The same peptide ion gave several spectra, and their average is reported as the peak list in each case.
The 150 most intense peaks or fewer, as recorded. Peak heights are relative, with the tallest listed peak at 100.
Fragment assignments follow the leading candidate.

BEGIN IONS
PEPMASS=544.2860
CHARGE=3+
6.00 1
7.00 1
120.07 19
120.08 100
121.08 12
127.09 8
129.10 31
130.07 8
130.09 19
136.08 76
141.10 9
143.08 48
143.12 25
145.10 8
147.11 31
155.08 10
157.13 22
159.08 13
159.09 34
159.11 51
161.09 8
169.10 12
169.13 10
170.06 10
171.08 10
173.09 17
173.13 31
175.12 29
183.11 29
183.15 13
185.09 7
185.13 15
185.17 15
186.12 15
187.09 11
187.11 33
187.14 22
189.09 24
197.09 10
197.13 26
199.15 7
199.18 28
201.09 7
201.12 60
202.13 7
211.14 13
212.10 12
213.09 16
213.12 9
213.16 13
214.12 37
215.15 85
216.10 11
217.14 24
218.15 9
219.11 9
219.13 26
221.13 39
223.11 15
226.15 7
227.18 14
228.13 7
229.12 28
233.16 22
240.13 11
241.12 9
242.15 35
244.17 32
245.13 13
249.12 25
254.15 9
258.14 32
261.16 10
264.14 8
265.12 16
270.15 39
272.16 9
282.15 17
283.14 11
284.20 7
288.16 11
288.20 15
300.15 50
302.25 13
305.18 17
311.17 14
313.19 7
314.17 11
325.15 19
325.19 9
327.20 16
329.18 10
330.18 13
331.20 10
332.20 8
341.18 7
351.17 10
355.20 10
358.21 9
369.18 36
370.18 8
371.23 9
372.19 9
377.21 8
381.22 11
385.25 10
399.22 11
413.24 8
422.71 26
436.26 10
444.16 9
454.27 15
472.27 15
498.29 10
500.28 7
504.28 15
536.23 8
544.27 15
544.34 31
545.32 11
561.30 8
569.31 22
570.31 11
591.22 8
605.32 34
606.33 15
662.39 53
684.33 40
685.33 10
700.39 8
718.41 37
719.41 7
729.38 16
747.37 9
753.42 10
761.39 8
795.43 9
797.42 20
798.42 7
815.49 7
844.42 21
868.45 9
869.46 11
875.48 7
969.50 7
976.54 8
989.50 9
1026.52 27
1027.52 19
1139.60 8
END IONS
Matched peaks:
y1 +K	147.11
y2 +P	244.17
y3 +H	381.22
y5 +ST	569.31
y6 +D	684.33
y7 +I	797.42
y8 +A	868.45
y9 +T	969.50
y10 +G	1026.52
y11 +L	1139.60
b2 +AA	143.08
b3 +V	242.15
b4 +A	313.19
b6 +F(+31.99)L	605.32
y1-H2O	129.10
y1-NH3	130.09
y2-H2O	226.15
y11-H2O^2	561.30
imm. F	120.08
imm. F isotope	121.08
y5 isotope	570.31
b6 isotope	606.33
y6 isotope	685.33
y7 isotope	798.42
y10 isotope	1027.52
First choice: AAVAF(+31.99)LGTAIDSTHPK, 0.99
Modified residues: dioxidation on F5
Molecular formula: C72H115N19O24
Calculated monoisotopic mass: 1629.8362 Da
Intensity explained: 21%
Stretches of unproven order: S12-T13

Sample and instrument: The sample comes from Escherichia coli. Fragmentation technique: HCD.